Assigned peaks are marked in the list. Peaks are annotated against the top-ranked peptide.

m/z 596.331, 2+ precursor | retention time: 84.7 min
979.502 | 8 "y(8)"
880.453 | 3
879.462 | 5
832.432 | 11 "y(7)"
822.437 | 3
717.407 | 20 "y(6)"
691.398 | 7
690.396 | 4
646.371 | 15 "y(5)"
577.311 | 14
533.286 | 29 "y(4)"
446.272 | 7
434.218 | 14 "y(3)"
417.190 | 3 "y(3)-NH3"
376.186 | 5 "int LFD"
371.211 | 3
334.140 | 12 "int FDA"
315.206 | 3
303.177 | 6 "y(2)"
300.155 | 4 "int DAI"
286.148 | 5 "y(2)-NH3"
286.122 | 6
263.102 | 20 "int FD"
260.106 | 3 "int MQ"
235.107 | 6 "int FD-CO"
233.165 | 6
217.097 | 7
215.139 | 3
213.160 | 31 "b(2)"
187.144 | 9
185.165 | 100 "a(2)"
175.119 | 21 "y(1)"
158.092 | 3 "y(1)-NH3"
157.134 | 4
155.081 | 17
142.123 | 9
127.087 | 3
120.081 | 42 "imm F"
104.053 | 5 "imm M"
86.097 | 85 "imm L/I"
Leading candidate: VLFDAIVMQR (high)
Monoisotopic mass: 1190.6482 Da; Intensity explained: 80%; Bonds covered: 8 of 9; From protein: Large ribosomal subunit protein uL4 (rplD, A0A0B6AFX0); Location: 32-41; Taxon: Priestia megaterium; Precursor neutral mass: 1190.647 Da; Order not shown by the fragments: V1-L2

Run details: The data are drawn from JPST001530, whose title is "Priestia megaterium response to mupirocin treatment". The sample was obtained from Priestia megaterium NBRC 15308 = ATCC 14581. Sample details: strain: NBRC 15308 (ATCC 14581). The proteins underwent trypsin digestion. Data acquired on Q Exactive.